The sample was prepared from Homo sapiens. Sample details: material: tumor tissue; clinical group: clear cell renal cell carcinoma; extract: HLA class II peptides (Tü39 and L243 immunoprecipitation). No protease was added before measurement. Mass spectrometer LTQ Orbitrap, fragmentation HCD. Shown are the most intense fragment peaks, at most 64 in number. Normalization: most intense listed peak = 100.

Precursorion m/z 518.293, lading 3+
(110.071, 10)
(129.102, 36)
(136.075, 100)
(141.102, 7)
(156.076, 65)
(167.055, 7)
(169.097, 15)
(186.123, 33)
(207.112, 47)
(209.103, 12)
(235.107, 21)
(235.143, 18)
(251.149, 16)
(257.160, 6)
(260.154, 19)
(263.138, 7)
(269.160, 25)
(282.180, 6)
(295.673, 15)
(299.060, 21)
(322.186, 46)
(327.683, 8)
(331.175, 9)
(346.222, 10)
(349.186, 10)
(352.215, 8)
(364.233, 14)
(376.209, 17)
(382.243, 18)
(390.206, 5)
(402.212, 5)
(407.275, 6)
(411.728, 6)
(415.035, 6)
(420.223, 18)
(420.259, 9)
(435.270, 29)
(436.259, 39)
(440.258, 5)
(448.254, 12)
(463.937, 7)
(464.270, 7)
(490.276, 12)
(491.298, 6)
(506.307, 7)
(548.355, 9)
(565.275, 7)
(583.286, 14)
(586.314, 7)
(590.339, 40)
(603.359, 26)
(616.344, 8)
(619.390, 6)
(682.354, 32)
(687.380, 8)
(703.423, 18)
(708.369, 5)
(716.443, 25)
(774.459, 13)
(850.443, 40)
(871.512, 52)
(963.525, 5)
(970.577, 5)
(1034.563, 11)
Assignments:
m/z 156.076: y1 +H
m/z 269.160: y2 +I
m/z 382.243: y3 +L
m/z 260.154: y4++ +H
m/z 590.339: y5 +A
m/z 295.673: y5++
m/z 703.423: y6 +I
m/z 352.215: y6++
m/z 774.459: y7 +A
m/z 871.512: y8 +P
m/z 436.259: y8++
m/z 970.577: y9 +V
m/z 440.258: y12+++ +GKY
m/z 463.937: y13+++ +A
m/z 235.107: b2 +YA
m/z 420.223: b4 +GK
m/z 583.286: b5 +Y
m/z 682.354: b6 +V
m/z 390.206: b7++ +P
m/z 850.443: b8 +A
m/z 963.525: b9 +I
m/z 1034.563: b10 +A
m/z 586.314: b11++ +H
m/z 251.149: y2-H2O
m/z 364.233: y3-H2O
m/z 402.212: b4-H2O
m/z 565.275: b5-H2O
m/z 207.112: a2
m/z 141.102: PA-CO internal
m/z 169.097: PA internal
m/z 186.123: GK internal
m/z 209.103: AH internal
m/z 235.143: YV-CO internal
m/z 257.160: AGK internal
m/z 263.138: YV internal
m/z 282.180: PAI internal
m/z 322.186: IAH internal
m/z 349.186: GKY internal
m/z 435.270: IAHL internal
m/z 448.254: GKYV internal
m/z 490.276: PAIAH internal
m/z 603.359: PAIAHL internal
m/z 110.071: imm(H)
m/z 136.075: imm(Y)
m/z 464.270: y13+++ iso1
Rank 1: YAGKYVPAIAHLIH (confidence 99%)
Molecular formula: C75H113N19O17; Monoisotopic mass: 1551.8562 Da; Intensity explained: 82%; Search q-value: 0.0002; Protein's organism: Homo sapiens